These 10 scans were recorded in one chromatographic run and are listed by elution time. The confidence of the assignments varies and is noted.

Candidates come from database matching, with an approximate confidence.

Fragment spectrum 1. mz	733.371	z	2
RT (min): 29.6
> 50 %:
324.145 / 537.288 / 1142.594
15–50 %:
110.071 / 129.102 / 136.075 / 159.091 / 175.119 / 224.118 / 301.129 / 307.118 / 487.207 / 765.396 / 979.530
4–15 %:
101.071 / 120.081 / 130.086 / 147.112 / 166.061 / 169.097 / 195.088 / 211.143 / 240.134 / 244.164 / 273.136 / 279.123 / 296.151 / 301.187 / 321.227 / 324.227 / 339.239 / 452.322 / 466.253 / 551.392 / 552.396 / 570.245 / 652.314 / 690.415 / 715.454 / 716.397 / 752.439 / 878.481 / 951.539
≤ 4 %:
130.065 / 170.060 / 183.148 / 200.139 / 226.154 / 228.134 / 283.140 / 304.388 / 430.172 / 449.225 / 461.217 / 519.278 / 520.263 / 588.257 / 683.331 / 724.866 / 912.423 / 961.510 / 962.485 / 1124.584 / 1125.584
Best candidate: no confident match

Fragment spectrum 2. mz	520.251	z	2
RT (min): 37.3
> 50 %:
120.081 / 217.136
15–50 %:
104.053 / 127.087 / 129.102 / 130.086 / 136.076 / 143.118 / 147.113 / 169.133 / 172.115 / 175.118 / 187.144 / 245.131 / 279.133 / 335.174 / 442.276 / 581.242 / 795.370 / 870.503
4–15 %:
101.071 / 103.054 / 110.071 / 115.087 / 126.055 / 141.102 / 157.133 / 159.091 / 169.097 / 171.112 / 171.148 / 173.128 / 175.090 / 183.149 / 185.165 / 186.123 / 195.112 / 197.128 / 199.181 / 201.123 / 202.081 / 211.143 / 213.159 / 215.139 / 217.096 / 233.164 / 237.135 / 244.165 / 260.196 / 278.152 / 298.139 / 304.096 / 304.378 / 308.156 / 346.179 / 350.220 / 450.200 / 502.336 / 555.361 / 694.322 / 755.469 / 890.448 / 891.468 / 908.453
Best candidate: MLTLMDGMK
Chance of being right: 0.99
Fragment matches: 104.053 is immonium M, 129.102 is y1-H2O, 130.086 is y1-NH3, 147.113 is y1, 217.136 is a2, 245.131 is b2, 278.152 is y2, 304.096 is internal MDG, 335.174 is y3, 346.179 is b3, 450.200 is y4, 581.242 is y5, 694.322 is y6, 795.370 is y7, 890.448 is y8-H2O, 908.453 is y8

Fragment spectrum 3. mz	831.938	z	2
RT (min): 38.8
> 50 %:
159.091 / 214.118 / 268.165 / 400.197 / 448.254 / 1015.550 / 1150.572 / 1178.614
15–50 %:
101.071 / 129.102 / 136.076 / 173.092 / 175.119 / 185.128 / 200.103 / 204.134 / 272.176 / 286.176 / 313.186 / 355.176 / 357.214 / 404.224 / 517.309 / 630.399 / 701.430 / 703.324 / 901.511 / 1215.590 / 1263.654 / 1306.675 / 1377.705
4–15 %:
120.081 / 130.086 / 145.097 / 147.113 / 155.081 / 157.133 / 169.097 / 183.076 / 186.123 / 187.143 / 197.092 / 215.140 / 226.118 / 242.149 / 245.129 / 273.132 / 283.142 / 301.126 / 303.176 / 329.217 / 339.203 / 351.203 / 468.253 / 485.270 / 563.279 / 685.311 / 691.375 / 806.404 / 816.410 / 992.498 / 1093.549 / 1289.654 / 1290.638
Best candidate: SVVAQYNASQ(deam)LVVQR
Chance of being right: 0.75
Fragment matches: 101.071 is immonium Q, 136.076 is immonium Y, 169.097 is b2-H2O, 175.119 is y1, 268.165 is b3-H2O, 286.176 is b3, 303.176 is y2, 329.217 is a4, 339.203 is b4-H2O, 357.214 is b4, 485.270 is b5, 901.511 is y8, 1015.550 is y9, 1178.614 is y10, 1289.654 is y11-NH3, 1306.675 is y11, 1377.705 is y12

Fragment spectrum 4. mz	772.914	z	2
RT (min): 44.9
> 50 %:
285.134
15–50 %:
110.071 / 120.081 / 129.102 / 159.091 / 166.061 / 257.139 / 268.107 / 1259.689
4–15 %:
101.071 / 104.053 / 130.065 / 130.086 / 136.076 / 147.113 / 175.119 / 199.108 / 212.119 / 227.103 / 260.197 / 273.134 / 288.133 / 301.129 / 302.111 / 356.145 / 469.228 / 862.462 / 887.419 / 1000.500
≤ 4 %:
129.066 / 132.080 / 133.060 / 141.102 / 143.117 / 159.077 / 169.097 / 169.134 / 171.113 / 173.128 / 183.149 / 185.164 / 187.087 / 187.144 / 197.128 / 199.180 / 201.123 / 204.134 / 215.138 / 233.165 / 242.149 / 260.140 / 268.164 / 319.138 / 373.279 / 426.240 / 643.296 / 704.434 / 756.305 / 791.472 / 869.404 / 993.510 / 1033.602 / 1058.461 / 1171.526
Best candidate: FHPEEISSMILLK with an M+1 precursor
Chance of being right: 0.99
Fragment matches: 104.053 is immonium M, 110.071 is immonium H, 120.081 is immonium F, 129.102 is y1-H2O, 130.086 is y1-NH3, 147.113 is y1, 173.128 is internal IS-CO, 199.108 is internal PE-CO, 201.123 is internal IS, 227.103 is internal PE, 257.139 is a2, 260.197 is y2, 285.134 is b2, 356.145 is internal PEE, 373.279 is y3, 469.228 is internal PEEI, 643.296 is internal PEEISS, 704.434 is y6, 791.472 is y7, 1033.602 is y9, 1058.461 is b9, 1259.689 is y11

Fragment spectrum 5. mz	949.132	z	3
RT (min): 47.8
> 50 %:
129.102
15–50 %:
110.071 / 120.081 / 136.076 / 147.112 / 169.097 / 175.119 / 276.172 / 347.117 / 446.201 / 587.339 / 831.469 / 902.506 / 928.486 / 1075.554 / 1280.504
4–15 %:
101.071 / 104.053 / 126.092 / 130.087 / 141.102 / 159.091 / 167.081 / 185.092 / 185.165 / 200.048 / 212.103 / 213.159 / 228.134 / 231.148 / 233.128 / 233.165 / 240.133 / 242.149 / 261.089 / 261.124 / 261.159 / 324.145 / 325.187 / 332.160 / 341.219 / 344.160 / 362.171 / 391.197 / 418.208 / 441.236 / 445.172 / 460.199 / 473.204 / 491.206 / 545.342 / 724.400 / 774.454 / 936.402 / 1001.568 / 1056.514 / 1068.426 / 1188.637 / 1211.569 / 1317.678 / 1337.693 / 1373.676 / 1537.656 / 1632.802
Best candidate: FKPAYNPYTEPSMEIFGFHPTLEK with an M+2 precursor
Chance of being right: 0.90
Fragment matches: 104.053 is immonium M, 110.071 is immonium H, 120.081 is immonium F, 129.102 is y1-H2O, 130.087 is y1-NH3, 136.076 is immonium Y, 147.112 is y1, 276.172 is b2, 332.160 is internal PAY, 344.160 is internal PYT-H2O, 362.171 is internal PYT, 441.236 is internal PTLE, 445.172 is internal EPSM, 446.201 is internal PAYN, 587.339 is y5, 724.400 is y6, 928.486 is y8, 1075.554 is y9, 1188.637 is y10, 1211.569 is b10, 1317.678 is y11, 1632.802 is y14

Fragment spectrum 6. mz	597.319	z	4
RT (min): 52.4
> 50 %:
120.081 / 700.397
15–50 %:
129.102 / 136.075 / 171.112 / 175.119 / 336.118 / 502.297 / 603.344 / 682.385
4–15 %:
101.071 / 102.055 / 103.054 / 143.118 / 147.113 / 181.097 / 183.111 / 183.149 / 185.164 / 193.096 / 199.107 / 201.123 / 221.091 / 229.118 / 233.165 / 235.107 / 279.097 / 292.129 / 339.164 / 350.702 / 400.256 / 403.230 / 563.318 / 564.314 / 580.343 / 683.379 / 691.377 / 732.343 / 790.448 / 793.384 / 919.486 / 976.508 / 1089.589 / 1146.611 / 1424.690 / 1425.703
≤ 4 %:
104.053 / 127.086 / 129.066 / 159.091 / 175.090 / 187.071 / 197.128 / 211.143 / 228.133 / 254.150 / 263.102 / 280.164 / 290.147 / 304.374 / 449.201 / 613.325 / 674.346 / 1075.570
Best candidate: KLSAYQVEGIGYDFIPTVLDR with an M+2 precursor
Chance of being right: 0.99
Fragment matches: 101.071 is immonium Q, 102.055 is immonium E, 120.081 is immonium F, 136.075 is immonium Y, 143.118 is internal GI-CO, 171.112 is internal GI, 175.119 is y1, 181.097 is internal PT-H2O, 183.111 is internal LS-H2O, 183.149 is internal IP-CO, 187.071 is internal EG, 193.096 is internal GY-CO, 199.107 is internal PT, 201.123 is internal LS, 211.143 is internal IP, 221.091 is internal GY, 228.133 is internal QV, 229.118 is internal VE, 235.107 is internal AY, 263.102 is internal DF, 279.097 is internal YD, 290.147 is y2, 292.129 is internal YQ, 336.118 is internal GYD, 350.702 is y6(2+), 400.256 is b4, 403.230 is y3, 449.201 is internal IGYD, 502.297 is y4, 563.318 is b5, 603.344 is y5, 674.346 is b6-NH3, 682.385 is y6-H2O, 691.377 is b6, 700.397 is y6, 790.448 is b7, 919.486 is b8, 976.508 is b9, 1075.570 is y9, 1089.589 is b10, 1146.611 is b11, 1424.690 is b13, 1425.703 is b13 13C

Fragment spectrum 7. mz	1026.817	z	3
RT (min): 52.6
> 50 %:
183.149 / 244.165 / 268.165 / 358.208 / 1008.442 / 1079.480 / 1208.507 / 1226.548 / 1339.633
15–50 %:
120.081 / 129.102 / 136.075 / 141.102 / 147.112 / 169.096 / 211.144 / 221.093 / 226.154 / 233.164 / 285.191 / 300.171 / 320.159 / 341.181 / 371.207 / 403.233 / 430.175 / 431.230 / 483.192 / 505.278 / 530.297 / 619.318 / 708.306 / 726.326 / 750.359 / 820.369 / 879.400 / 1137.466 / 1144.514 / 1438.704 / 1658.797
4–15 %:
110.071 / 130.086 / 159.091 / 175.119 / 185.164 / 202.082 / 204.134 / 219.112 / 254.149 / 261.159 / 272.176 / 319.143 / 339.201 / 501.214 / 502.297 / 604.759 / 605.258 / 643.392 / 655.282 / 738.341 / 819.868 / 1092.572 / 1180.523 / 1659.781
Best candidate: SNSGHPGAPM(ox)GQAPIGYVLFAEEMNFNPK with an M+2 precursor
Chance of being right: 0.90
Alternatives: SNSGHPGAP(ox)MGQAPIGYVLFAEEMNFNPK with an M+2 precursor 0.05
Fragment matches for the leading candidate: 110.071 is immonium H, 120.081 is immonium F, 129.102 is y1-H2O, 130.086 is y1-NH3, 136.075 is immonium Y, 141.102 is internal AP-CO, 147.112 is y1, 169.096 is internal AP, 183.149 is internal PI-CO, 202.082 is b2, 211.144 is internal PI, 219.112 is internal FA, 221.093 is internal GY, 226.154 is y2-H2O, 233.164 is internal LF-CO, 244.165 is y2, 261.159 is internal LF, 268.165 is internal PIG, 320.159 is internal GYV, 339.201 is internal APIG, 341.181 is y3-NH3, 358.208 is y3, 430.175 is internal PM(ox)GQ, 431.230 is internal PIGY, 483.192 is b5, 501.214 is internal PM(ox)GQA, 505.278 is y4, 530.297 is internal PIGYV, 604.759 is b13(2+), 605.258 is b13(2+) 13C, 619.318 is y5, 708.306 is b8, 738.341 is b16(2+), 750.359 is y6, 819.868 is b17(2+), 820.369 is b17(2+) 13C, 879.400 is y7, 1008.442 is y8, 1079.480 is y9, 1137.466 is b12, 1144.514 is b13-CH4SO, 1208.507 is b13, 1226.548 is y10, 1339.633 is y11, 1438.704 is y12, 1658.797 is y14

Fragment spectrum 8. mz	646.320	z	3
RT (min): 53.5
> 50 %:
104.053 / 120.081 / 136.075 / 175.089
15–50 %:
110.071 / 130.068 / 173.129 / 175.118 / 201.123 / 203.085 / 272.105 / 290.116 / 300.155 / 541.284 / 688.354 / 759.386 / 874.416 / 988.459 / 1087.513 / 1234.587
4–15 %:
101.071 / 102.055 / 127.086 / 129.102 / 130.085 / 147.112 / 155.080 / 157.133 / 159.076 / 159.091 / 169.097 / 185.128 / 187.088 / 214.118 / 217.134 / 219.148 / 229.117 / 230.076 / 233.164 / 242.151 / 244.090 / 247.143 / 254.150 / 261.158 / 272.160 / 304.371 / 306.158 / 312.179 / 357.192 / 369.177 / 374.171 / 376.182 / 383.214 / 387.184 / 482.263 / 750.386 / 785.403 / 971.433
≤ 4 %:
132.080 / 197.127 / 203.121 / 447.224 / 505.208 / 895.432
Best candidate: MASLADLFVNDAFGTAHR with an M+1 precursor
Chance of being right: 0.99
Fragment matches: 104.053 is immonium M, 110.071 is immonium H, 120.081 is immonium F, 157.133 is internal LA-CO, 159.076 is internal AS, 173.129 is internal SL-CO, 175.089 is a2, 175.118 is y1, 185.128 is internal LA, 201.123 is internal SL, 203.085 is b2, 214.118 is internal VN, 219.148 is internal FV-CO, 229.117 is internal DL, 230.076 is internal ND, 233.164 is internal LF-CO, 247.143 is internal FV, 254.150 is internal ASL-H2O, 261.158 is internal LF, 272.105 is b3-H2O, 272.160 is internal ASL, 290.116 is b3, 300.155 is internal LAD, 312.179 is y2, 383.214 is y3, 387.184 is internal SLAD, 447.224 is internal ADLF, 541.284 is y5, 688.354 is y6, 759.386 is y7, 874.416 is y8, 971.433 is y9-NH3, 988.459 is y9, 1087.513 is y10, 1234.587 is y11

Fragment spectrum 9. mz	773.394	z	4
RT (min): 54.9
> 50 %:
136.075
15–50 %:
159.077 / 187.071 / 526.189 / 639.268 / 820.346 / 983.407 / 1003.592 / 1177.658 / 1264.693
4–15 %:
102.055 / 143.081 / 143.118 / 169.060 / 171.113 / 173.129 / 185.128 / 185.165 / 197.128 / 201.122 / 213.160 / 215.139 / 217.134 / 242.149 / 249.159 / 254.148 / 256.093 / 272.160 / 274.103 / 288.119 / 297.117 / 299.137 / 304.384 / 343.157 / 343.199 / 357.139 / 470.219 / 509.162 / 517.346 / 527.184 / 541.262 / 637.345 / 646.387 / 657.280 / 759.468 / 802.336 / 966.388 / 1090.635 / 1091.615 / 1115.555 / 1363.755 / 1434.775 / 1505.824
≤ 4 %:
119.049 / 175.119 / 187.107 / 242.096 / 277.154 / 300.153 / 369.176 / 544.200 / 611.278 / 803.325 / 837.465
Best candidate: EGQNDIYYITGESIAAVSSSPFLETLRK with an M+2 precursor
Chance of being right: 0.99
Fragment matches: 102.055 is a1, 136.075 is immonium Y, 143.081 is internal AA, 143.118 is internal AV-CO, 159.077 is a2, 169.060 is b2-H2O, 171.113 is internal AV, 173.129 is internal SI-CO, 185.128 is internal IA, 187.071 is b2, 187.107 is internal VS, 197.128 is internal IT-H2O, 201.122 is internal SI, 215.139 is internal IT, 242.149 is internal AAV, 249.159 is internal IY-CO, 254.148 is internal ITG-H2O, 256.093 is internal GES-H2O, 272.160 is internal ITG, 274.103 is internal GES, 277.154 is internal IY, 288.119 is internal TGE, 297.117 is b3-H2O, 343.199 is internal SIAA, 517.346 is y4, 526.189 is b5-H2O, 541.262 is internal YYIT, 544.200 is b5, 639.268 is b6-H2O, 646.387 is y5, 657.280 is b6, 759.468 is y6, 802.336 is b7-H2O, 803.325 is b7-NH3, 820.346 is b7, 966.388 is b8-NH3, 983.407 is b8, 1003.592 is y8, 1090.635 is y9, 1177.658 is y10, 1264.693 is y11, 1363.755 is y12, 1434.775 is y13, 1505.824 is y14

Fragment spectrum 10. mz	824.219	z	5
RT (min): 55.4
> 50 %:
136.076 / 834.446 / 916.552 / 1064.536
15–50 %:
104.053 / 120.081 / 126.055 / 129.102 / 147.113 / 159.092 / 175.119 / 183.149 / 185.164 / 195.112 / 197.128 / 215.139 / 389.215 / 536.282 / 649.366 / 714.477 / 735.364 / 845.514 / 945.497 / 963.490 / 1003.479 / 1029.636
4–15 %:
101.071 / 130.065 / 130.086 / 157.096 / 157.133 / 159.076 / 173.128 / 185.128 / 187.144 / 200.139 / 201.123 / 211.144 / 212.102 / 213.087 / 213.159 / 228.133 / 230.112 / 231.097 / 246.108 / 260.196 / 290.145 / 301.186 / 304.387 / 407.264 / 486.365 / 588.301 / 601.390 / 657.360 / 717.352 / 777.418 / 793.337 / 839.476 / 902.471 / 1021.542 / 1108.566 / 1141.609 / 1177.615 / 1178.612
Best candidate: TGSITQFPILTMPNDDITHPIPDLTGYITEGQIFVDR with an M+1 precursor
Chance of being right: 0.85
Fragment matches: 101.071 is immonium Q, 104.053 is immonium M, 120.081 is immonium F, 136.076 is immonium Y, 159.076 is b2, 173.128 is internal SI-CO, 175.119 is y1, 183.149 is internal PI-CO, 187.144 is internal IT-CO, 195.112 is y3(2+), 197.128 is internal IT-H2O, 201.123 is internal SI, 211.144 is internal PI, 212.102 is internal PN, 213.087 is internal PD, 215.139 is internal IT, 230.112 is internal TQ, 231.097 is internal TE, 246.108 is b3, 290.145 is y2, 389.215 is y3, 536.282 is y4, 588.301 is b6, 649.366 is y5, 717.352 is b7-H2O, 735.364 is b7, 777.418 is y6, 834.446 is y7, 945.497 is b9, 963.490 is y8, 1064.536 is y9, 1177.615 is y10, 1178.612 is y10 13C

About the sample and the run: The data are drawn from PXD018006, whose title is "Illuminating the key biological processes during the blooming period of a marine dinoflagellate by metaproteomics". Sampled organism(s): Prorocentrum donghaiense. Metaproteomic comparison of field-collected cells of the bloom-forming marine dinoflagellate Prorocentrum donghaiense at non-bloom, mid-bloom and late-bloom stages, asking how high biomass growth is sustained under low CO2 and inorganic nutrients. The deposited runs appear to be high-pH fractions of peptide samples. Recorded for this sample: material: cells (field phytoplankton); setting: coastal sea, dinoflagellate bloom area; extract: tryptic peptides, high-pH reversed-phase fraction. Protein digestion was performed with trypsin. Instrument: Q Exactive HF; fragmentation: HCD.